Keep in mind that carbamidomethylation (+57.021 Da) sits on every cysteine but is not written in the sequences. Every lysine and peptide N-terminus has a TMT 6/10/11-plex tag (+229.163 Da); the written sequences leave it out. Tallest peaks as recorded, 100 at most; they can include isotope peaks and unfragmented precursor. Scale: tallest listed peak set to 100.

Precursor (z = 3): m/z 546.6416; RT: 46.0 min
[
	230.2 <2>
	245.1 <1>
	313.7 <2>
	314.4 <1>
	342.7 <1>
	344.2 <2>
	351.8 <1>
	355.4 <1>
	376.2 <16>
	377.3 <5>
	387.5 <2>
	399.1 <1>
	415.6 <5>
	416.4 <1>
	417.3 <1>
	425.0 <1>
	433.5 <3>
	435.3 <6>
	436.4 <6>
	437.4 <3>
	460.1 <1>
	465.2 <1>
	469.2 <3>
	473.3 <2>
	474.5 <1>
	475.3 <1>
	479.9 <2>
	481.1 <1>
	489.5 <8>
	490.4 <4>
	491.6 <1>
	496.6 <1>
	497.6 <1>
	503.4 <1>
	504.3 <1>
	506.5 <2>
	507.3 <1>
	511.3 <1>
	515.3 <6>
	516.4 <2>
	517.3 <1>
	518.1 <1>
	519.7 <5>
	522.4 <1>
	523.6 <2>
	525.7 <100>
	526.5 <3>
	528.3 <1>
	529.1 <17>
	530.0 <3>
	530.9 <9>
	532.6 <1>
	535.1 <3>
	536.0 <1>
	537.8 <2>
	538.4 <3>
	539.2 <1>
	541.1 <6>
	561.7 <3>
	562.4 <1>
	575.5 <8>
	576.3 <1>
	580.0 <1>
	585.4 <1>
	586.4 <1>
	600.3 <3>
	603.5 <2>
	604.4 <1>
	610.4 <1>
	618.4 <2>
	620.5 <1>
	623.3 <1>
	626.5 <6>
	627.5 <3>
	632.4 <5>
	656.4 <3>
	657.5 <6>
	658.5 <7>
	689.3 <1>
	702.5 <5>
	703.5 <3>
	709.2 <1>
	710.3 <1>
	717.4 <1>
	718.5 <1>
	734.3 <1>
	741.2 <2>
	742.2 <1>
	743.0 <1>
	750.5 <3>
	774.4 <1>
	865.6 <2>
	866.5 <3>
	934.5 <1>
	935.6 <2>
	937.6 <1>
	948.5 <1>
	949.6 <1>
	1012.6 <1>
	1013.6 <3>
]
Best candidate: TGQSVYM[+15.9949]HLK, almost certain
Formula: C67[13C]8H122N16[15N]2O20S; Monoisotopic mass: 1636.9013 Da; Intensity explained: 14%; Backbone bonds with an ion: 5 of 9; Source protein: Ubiquitin carboxyl-terminal hydrolase 13 (USP13, Q92995); Location: 84-93; Protein's organism: Homo sapiens; Neutral mass: 1636.903 Da; Residues the ladder does not order: T1-V5
Peak labels:
| m/z | ion |
|---|---|
| 376.2 | y1+ |
| 377.3 | y1+ isotope |
| 433.5 | b6++ |
| 489.5 | y2+ |
| 626.5 | y3+ |
| 702.5 | b5+ |
| 703.5 | b5+ isotope |
| 865.6 | b6+ |

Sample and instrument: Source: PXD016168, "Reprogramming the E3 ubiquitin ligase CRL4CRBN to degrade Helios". Sample origin: Homo sapiens. Sample conditions: run type: fraction series; strain: Jurkat; material: cells; health: T-cell acute lymphoblastic leukemia cell line; time: 4 hours; tmt channels: vehicle (DMSO) x3, ALV1 1 µM, ALV2 1 µM; fraction: 20. Proteolysis was carried out with trypsin. The mass spectrometer used was Orbitrap Fusion Lumos, with CID as the fragmentation method. Fragment m/z values are accurate only to about 0.5.